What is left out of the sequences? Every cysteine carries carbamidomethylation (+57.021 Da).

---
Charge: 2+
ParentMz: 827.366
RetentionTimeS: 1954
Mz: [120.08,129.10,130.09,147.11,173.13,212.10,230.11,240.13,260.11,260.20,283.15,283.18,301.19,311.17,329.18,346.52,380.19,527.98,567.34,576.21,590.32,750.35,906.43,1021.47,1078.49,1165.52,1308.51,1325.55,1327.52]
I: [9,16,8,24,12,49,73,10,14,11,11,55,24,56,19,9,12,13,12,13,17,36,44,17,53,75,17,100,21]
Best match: AGTVCSGN(deam)GVCSNELK (99%)
Modifications: deamidation on N8; Formula: C64H108N20O27S2; Bond coverage: 10 of 15; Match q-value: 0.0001; Protein: Disintegrin and metalloproteinase domain-containing protein 22 (Adam22, Q9R1V6); Residues: 682-697; Taxon: Mus musculus; Precursor neutral mass: 1652.717 Da
Peak labels:
129.10	y1-18
130.09	y1-17
147.11	y1
212.10	b3-18
230.11	b3
260.11	internal VC
260.20	y2
301.19	a4
311.17	b4-18
329.18	b4
590.32	y5
750.35	y6
906.43	y8
1021.47	y9
1078.49	y10
1165.52	y11
1308.51	y12-17
1325.55	y12

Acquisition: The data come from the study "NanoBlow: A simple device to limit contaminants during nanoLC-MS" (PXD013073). Source species: Mus musculus. Conditions of this sample: material: brain tryptic digest; dose: 100 ng peptide injected. Digested with trypsin. Fragmentation was carried out by HCD, with Q Exactive as the instrument.